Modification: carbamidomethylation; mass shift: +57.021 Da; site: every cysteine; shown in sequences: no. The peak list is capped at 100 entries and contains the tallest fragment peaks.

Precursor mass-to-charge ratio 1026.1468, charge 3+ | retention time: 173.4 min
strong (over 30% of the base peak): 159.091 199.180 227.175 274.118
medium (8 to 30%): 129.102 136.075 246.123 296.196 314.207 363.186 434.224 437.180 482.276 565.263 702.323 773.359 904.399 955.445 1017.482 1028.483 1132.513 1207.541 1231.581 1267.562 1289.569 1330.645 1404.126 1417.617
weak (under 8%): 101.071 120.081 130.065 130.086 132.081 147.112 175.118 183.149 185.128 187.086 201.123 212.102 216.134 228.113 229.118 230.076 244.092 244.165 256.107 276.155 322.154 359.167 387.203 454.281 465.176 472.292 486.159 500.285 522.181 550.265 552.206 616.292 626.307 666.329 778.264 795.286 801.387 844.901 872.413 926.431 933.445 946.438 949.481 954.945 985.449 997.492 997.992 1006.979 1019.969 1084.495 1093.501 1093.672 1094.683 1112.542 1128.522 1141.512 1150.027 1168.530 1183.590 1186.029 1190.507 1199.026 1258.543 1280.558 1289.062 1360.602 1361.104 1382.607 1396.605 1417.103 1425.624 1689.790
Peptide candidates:
#1 LISWYDNEFGYSN[Deamidated]RVVDLMAHMASKE 95%
Modifications: deamidation on N13
Calculated monoisotopic mass: 3075.4106 Da
Precursor error: +2.6 ppm
Protein: Glyceraldehyde-3-phosphate dehydrogenase (GAPDH, P04406)
Protein positions: 310-335
Taxon: Homo sapiens
Peak assignments: 120.081 immonium F | 136.075 immonium Y | 159.091 immonium W | 199.180 a2 | 201.123 int. IS | 216.134 int. SK | 227.175 b2 | 229.118 int. DL | 230.076 int. DN | 244.092 int. NE | 246.123 int. SW-CO | 256.107 int. SW-H2O | 274.118 int. SW | 276.155 y2 | 296.196 b3-H2O | 314.207 b3 | 359.167 int. SN[Deamidated]R | 363.186 y3 | 387.203 int. ISW | 434.224 y4 | 437.180 int. SWY | 465.176 int. WYD | 472.292 a4 | 482.276 b4-H2O | 500.285 b4 | 522.181 int. YDNE | 550.265 int. ISWY | 552.206 int. SWYD | 565.263 y5 | 616.292 y11 2+ | 702.323 y6 | 773.359 y7 | 801.387 y14 2+ | 844.901 y15 2+ | 904.399 y8 | 926.431 y16 2+ | 946.438 y17-NH3 2+ | 954.945 y17 2+ | 955.445 y17 2+ isotope | 1017.482 y9 | 1019.969 y18-NH3 2+ | 1028.483 y18 2+ | 1084.495 y19-NH3 2+ | 1132.513 y10 | 1141.512 y20-NH3 2+ | 1150.027 y20 2+ | 1168.530 b9 | 1199.026 y21-NH3 2+ | 1207.541 y21 2+ | 1231.581 y11 | 1280.558 y22-NH3 2+ | 1289.062 y22 2+ | 1289.569 y22 2+ isotope | 1330.645 y12 | 1417.103 y24-NH3 2+ | 1417.617 y24-NH3 2+ isotope | 1425.624 y24 2+

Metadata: The biological material was derived from Homo sapiens. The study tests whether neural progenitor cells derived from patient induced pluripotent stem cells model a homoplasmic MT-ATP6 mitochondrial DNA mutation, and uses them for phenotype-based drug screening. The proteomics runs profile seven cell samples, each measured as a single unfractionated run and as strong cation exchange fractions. Sample conditions: method: strong cation exchange fractionation; extract: strong cation exchange peptide fraction; fraction: SCX fraction X. MS2 fragmentation method: HCD.